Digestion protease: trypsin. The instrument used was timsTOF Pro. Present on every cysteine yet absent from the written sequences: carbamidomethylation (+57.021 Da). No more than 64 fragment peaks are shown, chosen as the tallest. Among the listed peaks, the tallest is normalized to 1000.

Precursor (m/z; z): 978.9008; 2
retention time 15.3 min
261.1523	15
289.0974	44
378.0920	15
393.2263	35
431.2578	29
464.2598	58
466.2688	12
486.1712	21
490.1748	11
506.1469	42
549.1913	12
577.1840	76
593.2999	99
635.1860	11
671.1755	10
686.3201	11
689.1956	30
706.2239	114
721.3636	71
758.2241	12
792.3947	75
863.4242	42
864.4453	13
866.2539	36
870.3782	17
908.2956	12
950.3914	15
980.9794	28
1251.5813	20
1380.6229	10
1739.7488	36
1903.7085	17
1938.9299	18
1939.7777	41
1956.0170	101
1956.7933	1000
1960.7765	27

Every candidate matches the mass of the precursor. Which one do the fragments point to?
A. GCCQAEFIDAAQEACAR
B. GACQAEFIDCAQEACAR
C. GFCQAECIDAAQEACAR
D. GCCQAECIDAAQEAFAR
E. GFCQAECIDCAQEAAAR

D, peptide GCCQAECIDAAQEAFAR.

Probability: 0.99
Labelled peaks: 393.23: y3; 464.26: y4; 593.30: y5; 721.36: y6; 792.39: y7; 863.42: y8; 1251.58: y11; 1380.62: y12; 1739.75: y15; 870.38: y15++; 950.39: y16++; 378.09: b3; 506.15: b4; 577.18: b5; 706.22: b6; 866.25: b7; 689.20: b6-NH3; 549.19: a5; 1956.79: precursor